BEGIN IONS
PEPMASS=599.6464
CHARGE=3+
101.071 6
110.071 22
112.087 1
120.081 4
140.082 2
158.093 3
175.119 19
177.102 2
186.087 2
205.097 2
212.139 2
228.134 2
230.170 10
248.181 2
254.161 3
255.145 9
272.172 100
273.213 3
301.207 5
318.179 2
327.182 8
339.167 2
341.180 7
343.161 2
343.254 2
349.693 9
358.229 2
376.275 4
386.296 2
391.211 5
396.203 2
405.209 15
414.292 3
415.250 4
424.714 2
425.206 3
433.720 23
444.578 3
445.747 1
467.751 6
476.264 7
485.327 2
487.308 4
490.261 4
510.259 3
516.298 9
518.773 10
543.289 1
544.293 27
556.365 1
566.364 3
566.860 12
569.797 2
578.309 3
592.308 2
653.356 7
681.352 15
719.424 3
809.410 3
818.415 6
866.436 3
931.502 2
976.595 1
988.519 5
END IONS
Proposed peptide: (+229.16)-ANEHQGIGFLNDPR [99%]
Calculated mass: 1795.9168 Da
Mass error: +0.3 ppm
Bond coverage: 11 of 13
Measured neutral mass: 1795.917 Da
Stretches of unproven order: L10-D12
Peaks accounted for: 175.119 is y1 | 272.172 is y2 | 818.415 is y7 | 931.502 is y8 | 988.519 is y9 | 301.207 is b1 | 415.250 is b2 | 544.293 is b3 | 681.352 is b4 | 341.180 is b4++ | 809.410 is b5 | 405.209 is b5++ | 866.436 is b6 | 433.720 is b6++ | 490.261 is b7++ | 518.773 is b8++ | 592.308 is b9++ | 158.093 is y1-NH3 | 254.161 is y2-H2O | 255.145 is y2-NH3 | 396.203 is b5-H2O++ | 424.714 is b6-H2O++ | 425.206 is b6-NH3++ | 510.259 is b8-NH3++ | 273.213 is a1 | 516.298 is a3 | 653.356 is a4 | 177.102 is GF-CO internal | 186.087 is QG internal | 205.097 is GF internal | 228.134 is LN internal | 318.179 is IGF internal | 343.161 is LND internal | 101.071 is immonium Q | 110.071 is immonium H | 112.087 is immonium R-NH3 | 120.081 is immonium F | 230.170 is whole tag

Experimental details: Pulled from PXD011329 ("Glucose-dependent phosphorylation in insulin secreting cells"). Sample from Rattus norvegicus. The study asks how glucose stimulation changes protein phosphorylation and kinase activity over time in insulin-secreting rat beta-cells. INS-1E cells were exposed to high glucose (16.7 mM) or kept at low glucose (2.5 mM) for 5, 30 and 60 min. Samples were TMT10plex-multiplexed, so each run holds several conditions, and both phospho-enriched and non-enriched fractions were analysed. Experimental condition: strain: INS-1E; material: cell lysate; medium: Krebs-Ringer bicarbonate HEPES buffer; multiplexed conditions: high glucose 16.7 mM and low glucose 2.5 mM at 5, 30 and 60 min. The protease used was trypsin. Spectra were acquired on LTQ Orbitrap Elite.